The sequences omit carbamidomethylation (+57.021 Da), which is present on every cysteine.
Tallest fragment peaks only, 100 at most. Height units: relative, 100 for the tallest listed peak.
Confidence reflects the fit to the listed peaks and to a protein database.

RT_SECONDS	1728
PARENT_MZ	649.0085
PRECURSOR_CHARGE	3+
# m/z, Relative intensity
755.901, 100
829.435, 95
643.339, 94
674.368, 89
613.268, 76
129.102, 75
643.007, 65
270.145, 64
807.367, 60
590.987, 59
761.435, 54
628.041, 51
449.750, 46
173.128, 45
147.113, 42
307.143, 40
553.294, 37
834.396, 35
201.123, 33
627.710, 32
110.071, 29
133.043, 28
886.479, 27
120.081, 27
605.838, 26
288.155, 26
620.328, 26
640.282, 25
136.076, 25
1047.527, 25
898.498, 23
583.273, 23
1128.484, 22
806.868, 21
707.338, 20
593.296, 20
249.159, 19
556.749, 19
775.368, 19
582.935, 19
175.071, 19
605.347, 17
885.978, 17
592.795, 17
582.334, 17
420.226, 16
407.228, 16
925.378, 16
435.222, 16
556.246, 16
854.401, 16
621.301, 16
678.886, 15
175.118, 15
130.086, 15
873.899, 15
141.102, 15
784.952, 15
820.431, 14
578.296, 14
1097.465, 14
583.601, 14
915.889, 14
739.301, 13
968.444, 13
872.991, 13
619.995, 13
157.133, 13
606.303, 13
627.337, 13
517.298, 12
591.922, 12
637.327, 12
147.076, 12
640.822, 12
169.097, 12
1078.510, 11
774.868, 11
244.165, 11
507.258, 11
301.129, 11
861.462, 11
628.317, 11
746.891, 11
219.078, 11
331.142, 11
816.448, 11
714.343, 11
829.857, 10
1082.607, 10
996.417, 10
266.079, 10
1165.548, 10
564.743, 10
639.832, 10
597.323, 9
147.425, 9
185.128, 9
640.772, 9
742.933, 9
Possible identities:
1. SSLFYHQAIHGVGKLCK (high)
Modifications: only the fixed ones | Precursor mass error: -0.2 ppm | Share of listed intensity explained: 59% | Bonds covered: 14 of 16 | Neutral mass: 1944.004 Da | Residues the ladder does not order: A8-I9, G13-K14
Ion assignments: 147.113: y1 +K, 307.143: y2 +C, 420.226: y3 +L, 605.347: y5 +GK, 761.435: y7 +GV, 898.498: y8 +H, 449.750: y8^2, 1082.607: y10 +AI, 605.838: y11^2 +Q, 674.368: y12^2 +H, 755.901: y13^2 +Y, 829.435: y14^2 +F, 553.294: y14^3, 885.978: y15^2 +L, 590.987: y15^3, 619.995: y16^3 +S, 175.071: b2 +SS, 288.155: b3 +L, 435.222: b4 +F, 1047.527: b9, 592.795: b10^2 +H, 621.301: b11^2 +G, 129.102: y1-18, 130.086: y1-17, 597.323: y11-17^2, 270.145: b3-18, 147.076: a2, 407.228: a4, 643.007: precursor-18^3, 643.339: precursor-17^3, 157.133: AI-28 internal, 173.128: SL-28 internal, 185.128: AI internal, 201.123: SL internal, 301.129: YH internal, 110.071: imm(H), 120.081: imm(F), 133.043: imm(C(cam)), 136.076: imm(Y), 593.296: b10^2+i, 620.328: y16^3+i, 886.479: y15^2+i

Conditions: The experiment used HCD for fragmentation. No biological sample was used; the peptides were synthesised.